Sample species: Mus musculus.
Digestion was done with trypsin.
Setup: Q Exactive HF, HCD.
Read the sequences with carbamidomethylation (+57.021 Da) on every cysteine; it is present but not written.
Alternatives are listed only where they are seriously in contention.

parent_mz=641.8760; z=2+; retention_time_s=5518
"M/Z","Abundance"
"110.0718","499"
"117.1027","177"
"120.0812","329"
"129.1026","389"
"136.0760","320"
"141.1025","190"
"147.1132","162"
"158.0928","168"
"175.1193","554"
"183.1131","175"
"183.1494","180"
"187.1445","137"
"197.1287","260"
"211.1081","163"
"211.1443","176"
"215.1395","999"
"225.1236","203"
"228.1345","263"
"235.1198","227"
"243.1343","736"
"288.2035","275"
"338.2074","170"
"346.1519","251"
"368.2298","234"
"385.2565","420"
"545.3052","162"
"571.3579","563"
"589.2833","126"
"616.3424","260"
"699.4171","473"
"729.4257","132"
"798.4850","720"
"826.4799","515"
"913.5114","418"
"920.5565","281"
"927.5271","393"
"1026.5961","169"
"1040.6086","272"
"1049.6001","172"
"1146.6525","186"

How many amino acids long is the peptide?
Peptide length = 11 residues.

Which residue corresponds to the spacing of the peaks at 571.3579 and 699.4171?
The gap is 128.0592, which matches glutamine (Q), residue mass 128.0586.

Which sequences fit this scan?
1. ELLEVQSVPLR (high)

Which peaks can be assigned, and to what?
* 158.0928 = y1-NH3
* 175.1193 = y1
* 183.1494 = int PL-CO
* 197.1287 = int VP
* 211.1443 = int PL
* 215.1395 = a2
* 225.1236 = b2-H2O
* 228.1345 = int VQ
* 243.1343 = b2
* 288.2035 = y2
* 338.2074 = b3-H2O
* 368.2298 = y3-NH3
* 385.2565 = y3
* 571.3579 = y5
* 699.4171 = y6
* 798.4850 = y7
* 927.5271 = y8
* 1040.6086 = y9

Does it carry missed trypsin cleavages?
Zero missed sites.

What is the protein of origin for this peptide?
Adenylate kinase 7 (Ak7, Q9D2H2), residues 562 to 572.

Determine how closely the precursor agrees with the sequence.
Theory gives m/z 641.8719; the error is then +6.4 ppm.